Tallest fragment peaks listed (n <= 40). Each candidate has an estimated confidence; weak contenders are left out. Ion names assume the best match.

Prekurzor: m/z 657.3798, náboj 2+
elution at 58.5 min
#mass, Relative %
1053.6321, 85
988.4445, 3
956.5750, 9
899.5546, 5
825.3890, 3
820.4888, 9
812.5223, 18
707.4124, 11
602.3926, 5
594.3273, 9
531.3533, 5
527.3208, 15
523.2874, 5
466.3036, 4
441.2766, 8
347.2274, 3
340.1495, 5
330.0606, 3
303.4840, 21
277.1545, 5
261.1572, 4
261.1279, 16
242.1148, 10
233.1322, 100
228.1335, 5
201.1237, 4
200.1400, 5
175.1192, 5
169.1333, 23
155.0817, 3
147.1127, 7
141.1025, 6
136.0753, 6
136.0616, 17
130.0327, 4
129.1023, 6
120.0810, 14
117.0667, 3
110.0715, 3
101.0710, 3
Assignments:
y1 +K 147.11
y3 +LS 347.23
y5 +AI 531.35
y6 +A 602.39
y8 +PL 812.52
y9 +S 899.55
y10 +G 956.58
y11 +P 1053.63
y11^2+ 527.32
b2 +M[+15.9949]I 261.13
y1-H2O 129.10
y9-H2O^2+ 441.28
a2 233.13
internal-PG 155.08
internal-LS 201.12
internal-PGS 242.11
internal-PLAAI 466.30
internal-PGSPLA 523.29
Peptide: M[+15.9949]IPGSPLAAILSK [0.99]
Monoisotopic mass: 1312.7425 Da
Mass error: +2.0 ppm
Share of listed intensity explained: 65%
Bond coverage: 8 of 12
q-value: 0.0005
Protein: tRNA (guanine(26)-N(2))-dimethyltransferase (Trm1, Q9VK89)
Species: Drosophila melanogaster
Precursor neutral mass: 1312.745 Da

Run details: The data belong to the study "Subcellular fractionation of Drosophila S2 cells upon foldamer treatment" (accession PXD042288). The material is from Drosophila melanogaster. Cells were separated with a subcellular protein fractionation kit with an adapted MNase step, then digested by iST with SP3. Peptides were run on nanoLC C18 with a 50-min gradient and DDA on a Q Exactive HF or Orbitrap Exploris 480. Sample details: material: cultured cells; medium: Schneider's Drosophila medium; time: 48 h. Proteins were cut into peptides with trypsin. Instrument: Q Exactive HF (fragmentation by HCD).